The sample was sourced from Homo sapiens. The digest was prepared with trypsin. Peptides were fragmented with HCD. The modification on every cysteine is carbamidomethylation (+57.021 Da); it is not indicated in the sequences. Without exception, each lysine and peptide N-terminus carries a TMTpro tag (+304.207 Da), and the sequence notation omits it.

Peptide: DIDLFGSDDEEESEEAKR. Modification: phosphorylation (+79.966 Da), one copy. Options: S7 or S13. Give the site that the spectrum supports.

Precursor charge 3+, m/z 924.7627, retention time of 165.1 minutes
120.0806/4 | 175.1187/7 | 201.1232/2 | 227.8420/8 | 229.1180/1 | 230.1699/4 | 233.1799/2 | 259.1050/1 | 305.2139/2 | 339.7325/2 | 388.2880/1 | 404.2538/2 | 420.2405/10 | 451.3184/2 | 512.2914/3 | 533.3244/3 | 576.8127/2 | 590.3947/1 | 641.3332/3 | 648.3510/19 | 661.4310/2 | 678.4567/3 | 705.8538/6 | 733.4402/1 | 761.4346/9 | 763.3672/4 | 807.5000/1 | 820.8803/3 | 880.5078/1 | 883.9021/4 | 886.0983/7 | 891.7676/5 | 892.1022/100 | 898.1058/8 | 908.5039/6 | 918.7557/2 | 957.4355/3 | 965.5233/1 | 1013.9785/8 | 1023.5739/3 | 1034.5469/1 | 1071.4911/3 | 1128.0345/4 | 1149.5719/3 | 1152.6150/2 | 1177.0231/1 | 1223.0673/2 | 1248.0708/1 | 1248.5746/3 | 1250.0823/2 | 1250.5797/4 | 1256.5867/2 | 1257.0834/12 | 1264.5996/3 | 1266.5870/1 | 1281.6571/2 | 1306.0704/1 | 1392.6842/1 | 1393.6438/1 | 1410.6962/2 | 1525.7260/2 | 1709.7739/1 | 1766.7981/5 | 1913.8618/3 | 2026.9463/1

The modification is located at S7, i.e. DIDLFGS[Phospho]DDEEESEEAKR. Agreement with y9++ at 705.8538, y10++ at 763.3672 and y6 at 1023.5739 is found for S7 but not for S13.

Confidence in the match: very strong
Identified fragments:
120.08,imm(F)
175.12,y1
201.12,int. ID-CO
229.12,int. ID
305.21,tag ion
339.73,y3++
404.25,y4++
420.24,b1
512.29,y6++
533.32,b2
576.81,y7++
590.39,y2-NH3
641.33,y8++
648.35,b3
661.43,y3-NH3
678.46,y3
705.85,y9++
733.44,a4
761.43,b4
763.37,y10++
807.50,y4
820.88,y11++
880.51,a5
883.90,y13-H3PO4++
892.10,precursor-H3PO4+++
908.50,b5
918.76,precursor-H2O+++
957.44,y14-H3PO4++
965.52,b6
1013.98,y15-H3PO4++
1023.57,y6
1034.55,b7-H3PO4
1071.49,y16-H3PO4++
1128.03,y17-H3PO4++
1149.57,b8-H3PO4
1152.62,y7
1177.02,y17++
1264.60,b9-H3PO4
1281.66,y8
1392.68,y9-H2O
1393.64,b10-H3PO4
1410.70,y9
1525.73,y10
1709.77,y12-H3PO4
1766.80,y13-H3PO4
1913.86,y14-H3PO4
2026.95,y15-H3PO4